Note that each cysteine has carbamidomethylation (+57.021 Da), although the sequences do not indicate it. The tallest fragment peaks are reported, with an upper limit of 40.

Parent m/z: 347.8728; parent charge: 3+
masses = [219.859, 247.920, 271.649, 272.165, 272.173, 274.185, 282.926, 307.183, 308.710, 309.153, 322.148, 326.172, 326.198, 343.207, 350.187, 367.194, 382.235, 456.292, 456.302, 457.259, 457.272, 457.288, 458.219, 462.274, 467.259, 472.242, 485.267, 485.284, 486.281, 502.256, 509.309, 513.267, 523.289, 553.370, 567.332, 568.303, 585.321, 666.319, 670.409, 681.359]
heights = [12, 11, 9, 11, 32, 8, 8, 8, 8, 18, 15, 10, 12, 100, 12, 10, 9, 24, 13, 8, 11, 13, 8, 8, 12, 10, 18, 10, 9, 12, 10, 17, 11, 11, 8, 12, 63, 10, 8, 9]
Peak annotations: 272.173 (y2); 343.207 (y3); 456.292 (y4); 585.321 (y5); 350.187 (y6++); 457.272 (b4); 567.332 (y5-H2O); 681.359 (y6-H2O); 462.274 (y8-NH3++); 568.303 (b5-H2O); 485.267 (int. KLNE)
Best hit: TKLNELAPR, 0.95
Elemental formula: C45H80N14O14; Share of listed intensity explained: 49%; Cleavages seen: 5 of 8; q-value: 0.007; From protein: Large ribosomal subunit protein uL15 (rplO, Q9A8T4); Neutral mass: 1040.597 Da; Stretches of unproven order: T1-L3, P8-R9

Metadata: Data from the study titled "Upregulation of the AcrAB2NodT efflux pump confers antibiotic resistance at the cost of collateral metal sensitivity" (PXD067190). Sample: Caulobacter vibrioides. Protein digestion was performed with trypsin. Data acquired on timsTOF Pro.